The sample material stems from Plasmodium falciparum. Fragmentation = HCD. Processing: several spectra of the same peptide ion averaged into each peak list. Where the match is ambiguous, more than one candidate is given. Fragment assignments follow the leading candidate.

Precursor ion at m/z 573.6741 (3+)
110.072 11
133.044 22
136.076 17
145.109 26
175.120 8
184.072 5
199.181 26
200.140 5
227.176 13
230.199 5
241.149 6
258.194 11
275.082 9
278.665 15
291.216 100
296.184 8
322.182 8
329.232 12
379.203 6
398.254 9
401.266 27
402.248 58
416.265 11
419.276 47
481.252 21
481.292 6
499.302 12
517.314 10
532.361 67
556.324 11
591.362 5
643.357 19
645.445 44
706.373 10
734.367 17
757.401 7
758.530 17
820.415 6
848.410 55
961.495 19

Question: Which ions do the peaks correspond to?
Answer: Imm-C(cam) 133.04, cleaved tag 145.11, LL-CO internal 199.18, LL internal 227.18, a1 230.20, b1 258.19, C(cam)N internal 275.08, y1 291.22, b2 329.23, b3-H2O 398.25, y2-H2O 401.27, y2-NH3 402.25, b3 416.27, y2 419.28, b4-H2O 499.30, b4 517.31, y3 532.36, b5-H2O 556.32, y4 645.45, a6 706.37, b6 734.37, y5 758.53, a7 820.42, b7 848.41, b8 961.50

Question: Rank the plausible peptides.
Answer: (itraq4)-IASTGC(cam)NLLIIQK(itraq4)
Reliability: confident
Lower-ranked matches: none in contention